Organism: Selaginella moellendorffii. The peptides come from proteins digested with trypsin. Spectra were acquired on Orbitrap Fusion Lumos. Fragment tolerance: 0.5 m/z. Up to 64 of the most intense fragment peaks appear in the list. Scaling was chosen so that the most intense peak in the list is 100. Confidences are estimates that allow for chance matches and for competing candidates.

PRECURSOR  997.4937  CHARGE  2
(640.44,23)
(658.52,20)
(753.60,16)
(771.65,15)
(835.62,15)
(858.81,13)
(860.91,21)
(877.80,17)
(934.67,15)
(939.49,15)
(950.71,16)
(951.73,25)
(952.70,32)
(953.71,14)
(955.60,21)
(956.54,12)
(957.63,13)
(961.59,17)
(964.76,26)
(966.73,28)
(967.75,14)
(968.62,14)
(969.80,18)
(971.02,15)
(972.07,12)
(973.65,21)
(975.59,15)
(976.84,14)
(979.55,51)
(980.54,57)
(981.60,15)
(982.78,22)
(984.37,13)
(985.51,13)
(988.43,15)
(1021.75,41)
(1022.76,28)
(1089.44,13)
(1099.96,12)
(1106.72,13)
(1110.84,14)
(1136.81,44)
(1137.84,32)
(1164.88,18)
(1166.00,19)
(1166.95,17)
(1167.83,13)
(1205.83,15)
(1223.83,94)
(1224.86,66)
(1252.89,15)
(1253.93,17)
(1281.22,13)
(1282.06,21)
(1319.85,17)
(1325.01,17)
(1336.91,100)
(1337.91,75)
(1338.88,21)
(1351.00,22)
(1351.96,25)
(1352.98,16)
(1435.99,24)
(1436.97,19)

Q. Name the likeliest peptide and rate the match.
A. {"SWGDLVLSDGSTNTEALTK": "99%"}

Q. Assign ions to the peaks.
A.
* 640.44 = b6-H2O
* 658.52 = b6
* 753.60 = b7-H2O
* 771.65 = b7
* 877.80 = y8
* 955.60 = b9-H2O
* 956.54 = b9-H2O iso1
* 964.76 = y9
* 973.65 = b9
* 1021.75 = y10
* 1022.76 = y10 iso1
* 1136.81 = y11
* 1137.84 = y11 iso1
* 1205.83 = y12-H2O
* 1223.83 = y12
* 1224.86 = y12 iso1
* 1319.85 = y13-NH3
* 1336.91 = y13
* 1337.91 = y13 iso1
* 1435.99 = y14
* 1436.97 = y14 iso1